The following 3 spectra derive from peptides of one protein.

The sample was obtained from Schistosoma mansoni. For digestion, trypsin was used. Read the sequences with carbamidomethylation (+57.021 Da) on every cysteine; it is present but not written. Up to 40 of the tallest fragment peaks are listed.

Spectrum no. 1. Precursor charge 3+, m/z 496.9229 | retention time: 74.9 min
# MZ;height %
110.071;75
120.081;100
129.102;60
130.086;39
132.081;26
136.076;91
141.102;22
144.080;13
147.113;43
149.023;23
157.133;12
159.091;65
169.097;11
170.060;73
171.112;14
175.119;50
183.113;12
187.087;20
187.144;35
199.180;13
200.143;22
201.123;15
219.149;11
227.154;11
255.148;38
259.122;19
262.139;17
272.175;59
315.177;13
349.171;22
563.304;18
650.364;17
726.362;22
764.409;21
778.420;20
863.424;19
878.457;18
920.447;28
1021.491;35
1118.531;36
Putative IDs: {"WIAPTGHYTLSDK": "near certain, 99%"}
Identified fragments: 110.07 H immonium | 129.10 y1-H2O | 130.09 y1-NH3 | 136.08 Y immonium | 141.10 AP-CO internal | 147.11 y1 | 159.09 W immonium | 169.10 AP internal | 183.11 LS-H2O internal | 201.12 LS internal | 262.14 y2 | 272.18 a2 | 349.17 y3 | 563.30 y5 | 726.36 y6 | 863.42 y7 | 920.45 y8 | 1021.49 y9

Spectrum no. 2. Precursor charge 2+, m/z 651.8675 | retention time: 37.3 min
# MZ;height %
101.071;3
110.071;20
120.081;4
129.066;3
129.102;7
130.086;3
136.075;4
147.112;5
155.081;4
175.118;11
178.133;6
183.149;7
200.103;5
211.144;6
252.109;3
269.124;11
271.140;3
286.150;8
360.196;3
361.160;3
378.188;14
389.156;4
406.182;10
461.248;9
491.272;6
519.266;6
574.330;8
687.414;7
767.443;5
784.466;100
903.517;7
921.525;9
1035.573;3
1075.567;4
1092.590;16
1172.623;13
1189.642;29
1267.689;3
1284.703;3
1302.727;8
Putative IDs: {"LPGNHPLLTGQR": "near certain, 99%"}
Identified fragments: 101.07 Q immonium | 110.07 H immonium | 155.08 PG internal | 175.12 y1 | 183.15 a2 | 211.14 b2 | 252.11 NH internal | 269.12 PGN internal | 286.15 y2-NH3 | 360.20 y3 | 406.18 PGNH internal | 461.25 y4 | 491.27 a5 | 519.27 b5 | 574.33 y5 | 687.41 y6 | 767.44 y7-NH3 | 784.47 y7 | 903.52 y8-H2O | 921.53 y8 | 1035.57 y9 | 1075.57 y10-NH3 | 1092.59 y10 | 1172.62 y11-NH3 | 1189.64 y11 | 1302.73 precursor

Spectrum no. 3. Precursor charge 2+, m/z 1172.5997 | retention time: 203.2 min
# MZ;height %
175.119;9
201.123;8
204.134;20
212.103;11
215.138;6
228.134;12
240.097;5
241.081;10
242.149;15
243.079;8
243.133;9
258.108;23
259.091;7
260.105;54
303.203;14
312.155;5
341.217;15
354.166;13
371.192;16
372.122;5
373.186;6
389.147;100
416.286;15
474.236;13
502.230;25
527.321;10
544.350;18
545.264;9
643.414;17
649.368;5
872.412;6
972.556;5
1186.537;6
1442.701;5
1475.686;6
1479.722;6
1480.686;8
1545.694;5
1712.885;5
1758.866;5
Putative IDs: {"MQEILQEEEELSEIVQLVGK": "near certain, 99%"}
Identified fragments: 201.12 LS internal | 204.13 y2 | 215.14 EI-CO internal | 228.13 VQ internal | 240.10 QE-H2O internal | 241.08 EE-H2O internal | 242.15 LQ internal | 243.08 b2-NH3 | 243.13 EI internal | 258.11 QE internal | 259.09 EE internal | 260.11 b2 | 303.20 y3 | 341.22 IVQ internal | 371.19 QEI internal | 372.12 b3-NH3 | 389.15 b3 | 416.29 y4 | 474.24 a4 | 502.23 b4 | 527.32 y5-NH3 | 544.35 y5 | 643.41 y6 | 872.41 b7 | 972.56 y9 | 1712.89 y15-NH3

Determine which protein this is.
H(+)-transporting two-sector ATPase (A0A3Q0KP48).

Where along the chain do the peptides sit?
WIAPTGHYTLSDK (179-191), LPGNHPLLTGQR (222-233), MQEILQEEEELSEIVQLVGK (481-500).

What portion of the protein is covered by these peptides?
7% (45 of 620 residues).